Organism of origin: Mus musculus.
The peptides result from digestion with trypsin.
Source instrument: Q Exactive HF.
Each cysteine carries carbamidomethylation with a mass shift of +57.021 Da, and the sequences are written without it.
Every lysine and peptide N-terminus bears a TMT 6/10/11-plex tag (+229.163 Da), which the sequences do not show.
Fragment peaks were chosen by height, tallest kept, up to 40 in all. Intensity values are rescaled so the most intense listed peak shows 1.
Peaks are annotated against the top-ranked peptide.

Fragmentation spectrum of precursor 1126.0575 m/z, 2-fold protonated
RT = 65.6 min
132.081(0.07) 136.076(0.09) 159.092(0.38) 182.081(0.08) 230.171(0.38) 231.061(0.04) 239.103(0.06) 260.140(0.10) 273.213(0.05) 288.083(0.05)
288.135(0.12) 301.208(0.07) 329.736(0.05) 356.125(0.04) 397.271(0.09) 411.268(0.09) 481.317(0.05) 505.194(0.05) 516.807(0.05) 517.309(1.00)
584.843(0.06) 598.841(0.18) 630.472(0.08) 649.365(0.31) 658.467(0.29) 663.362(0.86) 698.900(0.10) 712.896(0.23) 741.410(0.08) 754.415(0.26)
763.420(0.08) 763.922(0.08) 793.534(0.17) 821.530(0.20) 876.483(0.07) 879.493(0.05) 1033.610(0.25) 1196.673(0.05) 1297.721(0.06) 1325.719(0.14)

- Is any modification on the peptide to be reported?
  None to report.

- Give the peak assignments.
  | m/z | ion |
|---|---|
| 182.081 | y_1 +Y |
| 239.103 | y_2 +G |
| 301.208 | b_1 +A |
| 658.467 | b_2 +K |
| 821.530 | b_3 +Y |
| 1033.610 | b_5 +PD |
| 1196.673 | b_6 +Y |
| 1325.719 | b_7 +E |
| 663.362 | b_7²⁺ |
| 712.896 | b_8²⁺ +V |
| 763.420 | b_9²⁺ +T |
| 754.415 | b_9-H2O²⁺ |
| 273.213 | a_1 |
| 630.472 | a_2 |
| 793.534 | a_3 |
| 1297.721 | a_7 |
| 231.061 | internal DD |
| 260.140 | internal TW-CO |
| 288.083 | internal DDG |
| 288.135 | internal TW |
| 505.194 | internal PDYE |
| 136.076 | immonium Y |
| 159.092 | immonium W |
| 230.171 | intact tag |
| 763.922 | b_9²⁺+i |

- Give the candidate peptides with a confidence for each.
  AKYPDYEVTWADDGY
Confidence in the match: 0.99
Other possibilities: none

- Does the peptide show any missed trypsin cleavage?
  Uncut after K2; total 1.

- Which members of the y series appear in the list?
  y1 and y2.